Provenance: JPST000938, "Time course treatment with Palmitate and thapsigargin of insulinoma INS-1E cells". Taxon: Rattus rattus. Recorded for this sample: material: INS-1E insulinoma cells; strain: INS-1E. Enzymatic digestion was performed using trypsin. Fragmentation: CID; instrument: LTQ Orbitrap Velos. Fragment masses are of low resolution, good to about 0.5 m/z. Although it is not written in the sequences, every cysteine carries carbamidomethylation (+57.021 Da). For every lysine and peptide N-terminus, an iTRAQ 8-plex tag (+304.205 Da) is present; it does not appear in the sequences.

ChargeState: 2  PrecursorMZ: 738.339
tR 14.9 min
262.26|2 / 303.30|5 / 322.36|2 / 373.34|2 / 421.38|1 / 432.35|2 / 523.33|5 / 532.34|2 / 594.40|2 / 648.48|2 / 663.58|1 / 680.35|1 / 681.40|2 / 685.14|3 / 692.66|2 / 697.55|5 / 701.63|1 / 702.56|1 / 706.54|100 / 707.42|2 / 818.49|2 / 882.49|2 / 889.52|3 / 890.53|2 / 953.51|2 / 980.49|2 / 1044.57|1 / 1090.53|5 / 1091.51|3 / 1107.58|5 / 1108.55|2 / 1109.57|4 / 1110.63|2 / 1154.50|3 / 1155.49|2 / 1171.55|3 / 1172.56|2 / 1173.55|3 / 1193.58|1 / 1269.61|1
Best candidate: W[Dioxidation]ASM[Oxidation]SEEQR [40%]
What each peak is: y2 at 303.30, b1 at 523.33, b2 at 594.40, b3 at 681.40, y7 at 882.49, b6 at 1044.57, b7 at 1173.55